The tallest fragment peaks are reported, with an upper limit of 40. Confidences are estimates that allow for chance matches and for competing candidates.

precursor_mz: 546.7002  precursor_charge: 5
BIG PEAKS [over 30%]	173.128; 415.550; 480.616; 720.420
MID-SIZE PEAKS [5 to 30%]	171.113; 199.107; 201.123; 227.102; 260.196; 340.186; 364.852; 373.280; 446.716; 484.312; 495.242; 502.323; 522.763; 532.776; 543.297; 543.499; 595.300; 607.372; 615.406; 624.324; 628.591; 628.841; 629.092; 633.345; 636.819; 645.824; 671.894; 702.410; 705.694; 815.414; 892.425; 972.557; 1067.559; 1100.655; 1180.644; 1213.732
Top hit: SISDHRLPE(+57.02)PTPEIKEEVLEILK
Estimated confidence: less likely
Alternative assignments: SISD(+57.02)HRLPEPTPEIKEEVLEILK [less likely]; SISDH(+57.02)RLPEPTPEIKEEVLEILK [less likely]
The peaks do not settle the modification site.
Ion assignments (first sequence): y2 = 260.196; y3 = 373.280; y4 = 502.323; y5 = 615.406; y8 = 972.557; y9 = 1100.655; y10 = 1213.732; y10^2+ = 607.372; y11^2+ = 671.894; y12^2+ = 720.420; y12^3+ = 480.616; b2 = 201.123; b9^3+ = 364.852; b10^2+ = 595.300; b11^2+ = 645.824; b14^2+ = 815.414; b18^3+ = 705.694; y4-H2O = 484.312; b11-H2O^2+ = 636.819; a2 = 173.128; precursor-NH3^5+ = 543.297; internal-PT-CO = 171.113; internal-PT = 199.107; internal-PE = 227.102; internal-PEI = 340.186; precursor-NH3^5+ 13C = 543.499

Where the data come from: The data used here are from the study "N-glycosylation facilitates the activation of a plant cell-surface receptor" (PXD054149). The specimen is from Arabidopsis thaliana. The study investigates how N-glycosylation of the plant receptor kinase MIK2 promotes recognition of SCOOP peptides and co-receptor BAK1 binding. MIK2-HA was immunopurified from transgenic Arabidopsis seedlings and its N-glycosylation sites were mapped by LC-MS/MS; a single run is provided. Sample details: material: seedlings, MIK2-HA gel band; genotype: 35S::MIK2-HA overexpression; time: 2 weeks; medium: 1/2 MS plates; extract: anti-HA immunoprecipitation, in-gel trypsin digest. Digestion enzyme: trypsin. Recorded with HCD fragmentation (instrument: Orbitrap Fusion Lumos).